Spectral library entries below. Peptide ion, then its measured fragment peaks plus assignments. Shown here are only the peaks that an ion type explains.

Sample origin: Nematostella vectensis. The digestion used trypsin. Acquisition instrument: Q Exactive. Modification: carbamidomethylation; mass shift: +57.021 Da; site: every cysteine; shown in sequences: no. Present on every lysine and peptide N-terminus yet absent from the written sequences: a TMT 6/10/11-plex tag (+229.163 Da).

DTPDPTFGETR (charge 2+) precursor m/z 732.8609
112.0868/28 imm R-NH3
120.0804/82 imm F
158.0917/42 y1-NH3
175.1183/169 y1
230.1693/300 intact tag
259.1390/59 y2-NH3
276.1656/293 y2
345.1957/252 b1
418.2486/91 a2
446.2431/140 b2
640.3123/25 b4-H2O
658.3219/709 b4
723.8502/27 prec-H2O 2+
789.3844/71 y7-H2O
790.3662/35 y7-NH3
807.3962/1000 y7
838.4102/32 b6-H2O
856.4234/52 b6
975.4948/26 a7
1003.4888/34 b7
1019.4756/79 y9
1120.5244/96 y10
1189.5471/42 b9
Certainty: 99%

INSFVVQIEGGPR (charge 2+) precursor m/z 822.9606
101.0701/83 imm Q
112.0858/54 imm R-NH3
120.0794/42 imm F
158.0903/49 y1-NH3
175.1167/140 y1
228.1314/50 VQ internal
230.1673/1000 intact tag
255.1419/236 y2-NH3
272.1680/46 y2
312.1625/125 y3-NH3
315.2552/374 a1
329.1894/35 y3
343.2496/397 b1
369.1834/124 y4-NH3
386.2097/497 y4
448.2132/36 NSFV internal
457.2916/175 b2
498.2251/34 y5-NH3
515.2515/50 y5
516.3276/57 a3
544.3224/155 b3
628.3329/51 y6
663.3939/80 a4
691.3886/246 b4
756.3892/76 y7
762.4613/38 a5
790.4560/342 b5
813.9508/60 prec-H2O 2+
855.4564/147 y8
889.5228/218 b6
954.5237/124 y9
1017.5795/227 b7
1101.5907/110 y10
1130.6636/70 b8
1188.6222/145 y11
1259.7041/88 b9
1285.6364/50 y12-NH3
1302.6642/447 y12
1316.7227/31 b10
Certainty: 99%

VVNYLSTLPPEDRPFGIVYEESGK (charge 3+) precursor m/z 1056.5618
136.0739/51 imm Y
214.1157/44 VN internal
230.1671/1000 intact tag
278.1097/33 NY internal
301.2394/364 a1
329.2339/667 b1
376.2706/90 y1
377.1766/43 VNY internal
391.1924/24 NYL internal
400.3065/57 a2
428.3011/315 b2
433.2915/99 y2
439.1762/47 PPED internal
514.3486/29 a3
520.3221/170 y3
542.3427/272 b3
595.2756/33 PPEDR internal
649.3628/96 y4
677.4090/100 a4
705.4032/258 b4
778.4035/53 y5
790.4916/27 a5
818.4861/183 b5
887.5075/40 b6-H2O
905.5164/101 b6
941.4644/86 y6
988.5527/129 b7-H2O
1006.5636/110 b7
1040.5310/48 y7
1101.6353/113 b8-H2O
1119.6460/129 b8
1210.6346/26 y9
1420.2231/50 y23 2+
1454.7506/88 y11
1593.8346/33 y12-NH3
1610.8524/314 y12
1713.9144/47 b13
1725.8772/139 y13
2032.0005/62 y16-NH3
2049.0222/323 y16
2162.1042/42 y17
2263.1477/31 y18
2350.1814/87 y19
2463.2637/58 y20
2626.3269/28 y21
2740.3696/47 y22
Certainty: 99%

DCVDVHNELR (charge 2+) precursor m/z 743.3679
110.0711/363 imm H
112.0867/48 imm R-NH3
158.0917/73 y1-NH3
175.1181/586 y1
230.1691/295 intact tag
237.1336/66 VH internal
244.0917/58 NE internal
252.1078/81 HN internal
271.1752/67 y2-NH3
288.2015/559 y2
345.1955/302 b1
351.1758/37 VHN internal
357.1753/36 NEL internal
381.1498/45 HNE internal
417.2437/45 y3
480.2179/52 VHNE internal
494.2334/30 HNEL internal
505.2257/147 b2
514.2598/63 y4-NH3
531.2863/78 y4
576.2996/78 a3
604.2936/86 b3
651.3177/55 y5-NH3
668.3442/117 y5
719.3199/1000 b4
750.3859/41 y6-NH3
767.4117/658 y6
790.3918/43 a5
818.3874/401 b5
865.4103/28 y7-NH3
882.4385/115 y7
927.4503/40 a6
955.4464/318 b6
981.5068/64 y8
1069.4884/343 b7
1141.5371/236 y9
1170.5356/107 a8
1180.5189/34 b8-H2O
1198.5304/423 b8
1311.6135/65 b9
Certainty: 99%